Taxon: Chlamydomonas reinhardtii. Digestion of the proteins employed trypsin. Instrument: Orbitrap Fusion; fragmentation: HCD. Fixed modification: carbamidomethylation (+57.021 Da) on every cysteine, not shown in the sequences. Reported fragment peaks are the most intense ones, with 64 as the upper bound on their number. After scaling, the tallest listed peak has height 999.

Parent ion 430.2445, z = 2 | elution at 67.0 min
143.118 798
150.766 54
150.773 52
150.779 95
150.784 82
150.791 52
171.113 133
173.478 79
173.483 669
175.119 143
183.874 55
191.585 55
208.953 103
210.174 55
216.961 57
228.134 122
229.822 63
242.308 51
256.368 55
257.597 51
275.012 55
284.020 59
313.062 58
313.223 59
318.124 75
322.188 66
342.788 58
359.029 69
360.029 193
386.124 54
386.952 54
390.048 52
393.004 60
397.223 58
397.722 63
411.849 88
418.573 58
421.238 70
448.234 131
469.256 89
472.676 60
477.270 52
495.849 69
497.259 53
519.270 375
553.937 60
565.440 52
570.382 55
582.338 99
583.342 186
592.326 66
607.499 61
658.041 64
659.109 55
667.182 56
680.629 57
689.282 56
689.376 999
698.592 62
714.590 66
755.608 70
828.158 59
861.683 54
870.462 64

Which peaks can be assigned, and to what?
175.119 is y(1); 448.234 is y(3); 519.270 is y(4); 689.376 is y(6); 171.113 is b(2); 228.134 is b(3); 318.124 is y(2)-NH3; 143.118 is a(2); 421.238 is p-H2O++

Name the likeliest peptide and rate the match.
GIGLALCR
Match probability: 0.95

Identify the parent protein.
Short-chain dehydrogenase/reductase (CHLRE_16g675450v5, A0A2K3CVF2), residues 13 to 20.

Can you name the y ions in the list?
y1, y3, y4 and y6.

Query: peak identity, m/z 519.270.
At m/z 519.270 the ion is y(4), which denotes the last 4 residues (ALCR), charge 1+.

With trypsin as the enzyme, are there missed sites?
None were missed.